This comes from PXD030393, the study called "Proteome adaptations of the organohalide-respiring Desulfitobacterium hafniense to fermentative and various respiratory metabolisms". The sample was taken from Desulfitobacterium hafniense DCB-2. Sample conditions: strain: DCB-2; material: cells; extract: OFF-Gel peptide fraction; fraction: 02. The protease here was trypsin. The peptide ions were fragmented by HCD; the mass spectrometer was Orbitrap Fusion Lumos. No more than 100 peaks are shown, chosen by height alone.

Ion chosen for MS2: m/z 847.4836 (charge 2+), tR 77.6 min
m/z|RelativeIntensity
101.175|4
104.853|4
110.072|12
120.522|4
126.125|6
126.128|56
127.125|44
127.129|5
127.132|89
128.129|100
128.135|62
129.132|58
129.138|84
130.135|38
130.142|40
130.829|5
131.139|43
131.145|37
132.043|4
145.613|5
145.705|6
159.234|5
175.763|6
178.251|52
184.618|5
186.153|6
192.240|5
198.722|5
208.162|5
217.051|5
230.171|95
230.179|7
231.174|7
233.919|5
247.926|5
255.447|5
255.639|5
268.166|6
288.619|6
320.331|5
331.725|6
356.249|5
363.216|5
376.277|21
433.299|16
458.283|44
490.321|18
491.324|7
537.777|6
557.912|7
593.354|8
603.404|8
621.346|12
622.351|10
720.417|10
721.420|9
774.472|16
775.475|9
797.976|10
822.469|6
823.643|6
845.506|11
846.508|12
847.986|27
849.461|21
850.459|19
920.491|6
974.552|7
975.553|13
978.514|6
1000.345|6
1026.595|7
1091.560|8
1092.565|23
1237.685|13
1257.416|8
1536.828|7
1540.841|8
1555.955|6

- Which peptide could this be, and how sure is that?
  (+229.16)-K(+100.02)YVEAGNLGGK(+229.16)
Probability: 0.90

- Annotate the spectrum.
  126.125 -> reporter ion; 126.128 -> reporter ion; 127.125 -> reporter ion; 127.129 -> reporter ion; 127.132 -> reporter ion; 128.129 -> reporter ion; 128.135 -> reporter ion; 129.132 -> reporter ion; 129.138 -> reporter ion; 130.135 -> reporter ion; 130.142 -> reporter ion; 131.139 -> reporter ion; 131.145 -> reporter ion; 230.171 -> whole tag; 231.174 -> whole tag iso1; 376.277 -> y1; 433.299 -> y2; 458.283 -> b1; 490.321 -> y3; 491.324 -> y3 iso1; 537.777 -> b7-17(2+); 593.354 -> a2; 603.404 -> y4; 621.346 -> b2; 622.351 -> b2 iso1; 720.417 -> b3; 721.420 -> b3 iso1; 774.472 -> y6; 775.475 -> y6 iso1; 845.506 -> y7; 849.461 -> b4; 850.459 -> b4 iso1; 920.491 -> b5; 974.552 -> y8; 1091.560 -> b7

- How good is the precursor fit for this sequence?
  Calculated m/z 847.4799 implies an error of +4.4 ppm.

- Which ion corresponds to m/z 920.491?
  For m/z 920.491, the assignment is b5: the first 5 residues (KYVEA), charge 1+.

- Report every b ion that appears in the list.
  b1, b2, b3, b4, b5 and b7.